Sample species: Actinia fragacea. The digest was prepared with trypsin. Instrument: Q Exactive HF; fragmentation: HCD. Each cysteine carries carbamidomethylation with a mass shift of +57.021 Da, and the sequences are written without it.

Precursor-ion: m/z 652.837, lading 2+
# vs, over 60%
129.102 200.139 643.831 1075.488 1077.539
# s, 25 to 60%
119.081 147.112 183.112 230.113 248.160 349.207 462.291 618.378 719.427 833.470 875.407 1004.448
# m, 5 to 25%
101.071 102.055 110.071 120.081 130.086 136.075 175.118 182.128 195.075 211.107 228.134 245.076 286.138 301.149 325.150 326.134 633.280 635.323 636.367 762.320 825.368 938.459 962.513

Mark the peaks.
643.831 prec-H2O 2+
200.139 a2
1077.539 y10
129.102 y1-H2O
349.207 y3
147.112 y1
462.291 y4
833.470 y8
618.378 y6
719.427 y7
248.160 y2
825.368 b8-H2O
245.076 int DE
101.071 a1
130.086 y1-NH3
211.107 b2-NH3
102.055 immonium E
326.134 b3-NH3
325.150 b3-H2O
228.134 b2
962.513 y9
938.459 b9-H2O

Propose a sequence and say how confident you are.
QVDENTGVITTK (prob. 99%)